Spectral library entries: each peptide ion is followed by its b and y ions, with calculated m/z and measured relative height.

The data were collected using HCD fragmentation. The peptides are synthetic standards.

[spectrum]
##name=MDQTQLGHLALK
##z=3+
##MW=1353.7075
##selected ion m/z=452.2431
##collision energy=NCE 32
n;m/z;I;ion
1;147.113;63;y1
2;247.075;29;b2
3;260.197;31;y2
4;291.192;7;y5++
5;319.703;15;y6++
6;331.234;32;y3
7;375.133;6;b3
8;376.245;9;y7++
9;444.318;34;y4
10;490.798;19;y9++
11;581.377;21;y5
12;612.341;11;y11++
13;638.398;100;y6
14;751.482;66;y7
15;879.541;21;y8
16;980.589;36;y9

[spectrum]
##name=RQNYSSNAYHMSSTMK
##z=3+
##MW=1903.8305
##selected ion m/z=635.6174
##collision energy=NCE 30
n;m/z;I;ion
1;147.113;71;y1
2;278.153;28;y2
3;325.156;14;b5++
4;379.201;5;y3
5;399.210;5;b3
6;411.186;88;y7++
7;461.212;47;b8++
8;466.233;5;y4
9;492.717;16;y8++
10;528.236;13;y9++
11;553.265;48;y5
12;562.273;26;b4
13;585.258;11;y10++
14;611.273;96;b10++
15;628.774;4;y11++
16;649.305;14;b5
17;676.794;29;b11++
18;684.305;82;y6
19;720.310;44;b12++
20;736.337;23;b6
21;763.826;15;b13++
22;814.350;20;b14++
23;821.364;100;y7
24;850.380;52;b7
25;879.870;6;b15++
26;921.417;86;b8
27;984.428;36;y8
28;1055.465;12;y9
29;1084.481;97;b9

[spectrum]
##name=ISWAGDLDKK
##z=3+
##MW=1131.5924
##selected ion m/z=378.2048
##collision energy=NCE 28
n;m/z;I;ion
1;147.113;7;y1
2;201.123;13;b2
3;252.163;3;y4++
4;275.208;30;y2
5;338.187;5;y6++
6;373.706;9;y7++
7;390.235;11;y3
8;458.240;16;b4
9;466.745;10;y8++
10;503.319;10;y4
11;510.261;18;y9++
12;618.346;7;y5
13;675.367;49;y6
14;746.404;100;y7

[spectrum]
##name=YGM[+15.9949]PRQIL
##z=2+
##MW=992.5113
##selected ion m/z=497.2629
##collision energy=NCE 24
n;m/z;I;ion
1;132.102;12;y1
2;221.092;12;b2
3;245.186;6;y2
4;368.127;33;b3
5;375.174;19;b6++
6;387.221;17;y6++
7;415.731;2;y7++
8;431.716;54;b7++
9;621.281;2;b5
10;626.398;100;y5
11;749.340;21;b6
12;773.434;12;y6
13;830.455;23;y7
14;862.424;21;b7

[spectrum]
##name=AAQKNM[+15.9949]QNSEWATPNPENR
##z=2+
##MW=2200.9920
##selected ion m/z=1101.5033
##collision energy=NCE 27
n;m/z;I;ion
1;143.081;2;b2
2;175.119;9;y1
3;271.140;10;b3
4;289.162;13;y2
5;399.235;5;b4
6;513.278;7;b5
7;515.257;29;y4
8;629.300;5;y5
9;726.353;100;y6
10;788.372;4;b7
11;827.401;44;y7
12;898.438;29;y8
13;902.415;4;b8
14;966.437;21;y16++
15;1030.466;10;y17++
16;1065.985;4;y18++
17;1084.517;32;y9
18;1118.490;8;b10
19;1213.560;8;y10
20;1300.592;13;y11
21;1304.569;6;b11
22;1375.606;14;b12
23;1414.635;15;y12
24;1476.654;18;b13
25;1542.693;8;y13
26;1689.729;8;y14
27;1803.771;13;y15

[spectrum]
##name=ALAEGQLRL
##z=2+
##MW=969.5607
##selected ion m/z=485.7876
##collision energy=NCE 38
n;m/z;I;ion
1;132.102;1;y1
2;185.128;68;b2
3;256.166;9;b3
4;288.203;11;y2
5;401.287;9;y3
6;529.346;5;y4
7;586.367;71;y5
8;715.410;43;y6
9;786.447;100;y7
10;899.531;2;y8

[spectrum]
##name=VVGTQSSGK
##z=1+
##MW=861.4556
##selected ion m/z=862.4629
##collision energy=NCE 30
n;m/z;I;ion
1;147.113;4;y1
2;199.144;15;b2
3;204.134;5;y2
4;256.166;8;b3
5;291.166;20;y3
6;357.213;7;b4
7;378.198;67;y4
8;485.272;11;b5
9;506.257;33;y5
10;572.304;8;b6
11;607.305;22;y6
12;664.326;100;y7
13;716.357;4;b8
14;763.394;24;y8

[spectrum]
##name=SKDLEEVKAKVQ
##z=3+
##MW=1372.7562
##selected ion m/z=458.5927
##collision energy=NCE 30
n;m/z;I;ion
1;147.076;27;y1
2;216.134;15;b2
3;246.145;13;y2
4;287.190;6;y5++
5;331.161;7;b3
6;336.724;27;y6++
7;374.240;4;y3
8;401.245;6;y7++
9;445.277;30;y4
10;465.766;14;y8++
11;522.308;20;y9++
12;573.288;5;b5
13;573.372;23;y5
14;579.822;100;y10++
15;643.869;5;y11++
16;672.440;8;y6
17;702.330;13;b6
18;801.483;6;y7

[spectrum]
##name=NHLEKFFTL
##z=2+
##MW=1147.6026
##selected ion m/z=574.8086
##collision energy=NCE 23
n;m/z;I;ion
1;132.102;8;y1
2;233.150;45;y2
3;252.109;100;b2
4;365.193;27;b3
5;380.218;8;y3
6;458.737;10;b7++
7;494.236;12;b4
8;509.261;70;b8++
9;517.787;50;y8++
10;622.331;10;b5
11;655.381;10;y5
12;769.399;12;b6
13;784.424;40;y6
14;897.508;95;y7
15;916.468;35;b7
16;1017.515;5;b8

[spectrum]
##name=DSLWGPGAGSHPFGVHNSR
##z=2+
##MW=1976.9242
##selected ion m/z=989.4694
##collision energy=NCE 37
n;m/z;I;ion
1;175.119;7;y1
2;203.066;5;b2
3;262.151;5;y2
4;316.150;4;b3
5;376.194;10;y3
6;502.230;3;b4
7;513.253;21;y4
8;525.765;4;y9++
9;559.251;7;b5
10;612.321;4;y5
11;661.821;3;y13++
12;669.343;12;y6
13;710.347;10;y14++
14;738.858;8;y15++
15;816.411;10;y7
16;831.898;3;y16++
17;913.464;100;y8
18;1050.523;16;y9
19;1137.555;8;y10
20;1194.576;21;y11
21;1265.613;4;y12
22;1322.635;7;y13
23;1419.688;19;y14
24;1476.709;27;y15
25;1662.788;4;y16